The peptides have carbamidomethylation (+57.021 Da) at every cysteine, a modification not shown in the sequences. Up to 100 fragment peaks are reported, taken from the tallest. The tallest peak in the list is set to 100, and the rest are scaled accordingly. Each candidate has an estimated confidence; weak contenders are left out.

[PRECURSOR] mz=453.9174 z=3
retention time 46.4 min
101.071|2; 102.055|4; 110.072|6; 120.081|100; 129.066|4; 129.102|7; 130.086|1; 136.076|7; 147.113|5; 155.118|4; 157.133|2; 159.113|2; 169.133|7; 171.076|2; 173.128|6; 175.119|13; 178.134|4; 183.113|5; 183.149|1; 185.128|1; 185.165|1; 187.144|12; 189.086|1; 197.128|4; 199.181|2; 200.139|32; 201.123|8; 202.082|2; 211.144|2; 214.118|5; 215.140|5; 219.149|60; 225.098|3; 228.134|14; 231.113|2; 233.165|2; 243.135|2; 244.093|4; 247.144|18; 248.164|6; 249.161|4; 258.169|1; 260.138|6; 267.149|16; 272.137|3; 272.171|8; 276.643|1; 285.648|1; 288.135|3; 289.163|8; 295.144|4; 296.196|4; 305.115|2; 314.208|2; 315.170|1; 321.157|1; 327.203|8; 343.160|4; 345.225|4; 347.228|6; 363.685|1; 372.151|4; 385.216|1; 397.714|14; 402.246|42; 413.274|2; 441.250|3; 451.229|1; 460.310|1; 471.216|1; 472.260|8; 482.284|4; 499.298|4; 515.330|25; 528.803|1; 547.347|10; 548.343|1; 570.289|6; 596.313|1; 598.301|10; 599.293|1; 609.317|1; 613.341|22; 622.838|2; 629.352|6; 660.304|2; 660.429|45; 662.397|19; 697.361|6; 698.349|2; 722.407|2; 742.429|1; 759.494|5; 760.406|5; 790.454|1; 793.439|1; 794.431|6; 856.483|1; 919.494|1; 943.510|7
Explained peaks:
mz,ion
175.12,y(1)
289.16,y(2)
402.25,y(3)
515.33,y(4)
258.17,y(4) 2+
662.40,y(5)
790.45,y(6)
919.49,y(7)
228.13,b(2)
327.20,b(3)
441.25,b(4)
570.29,b(5)
698.35,b(6)
272.14,y(2)-NH3
385.22,y(3)-NH3
200.14,a(2)
343.16,internal-VNE
372.15,internal-NEQ
101.07,Q immonium
102.06,E immonium
120.08,F immonium
Best hit: NIVNEQFILNR
Probability: 99%
Modifications: none | Backbone bonds with an ion: 9 of 10 | Observed mass: 1358.730 Da | Residues the ladder does not order: N1-I2
Apparently also in the isolation window: FVLSIVTK, charge 2, m/z 453.79; its peaks: y(1) 147.11, b(2) 247.14, y(3) 347.23, y(4) 460.31, y(5) 547.35, y(6) 660.43, y(7) 759.49

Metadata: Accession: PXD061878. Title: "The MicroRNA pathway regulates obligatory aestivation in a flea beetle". organism=Psylliodes chrysocephalus. Experimental condition: material: whole body, adult females (pool of 4). Proteins were cut into peptides with trypsin. Fragmentation: HCD; instrument: Q Exactive.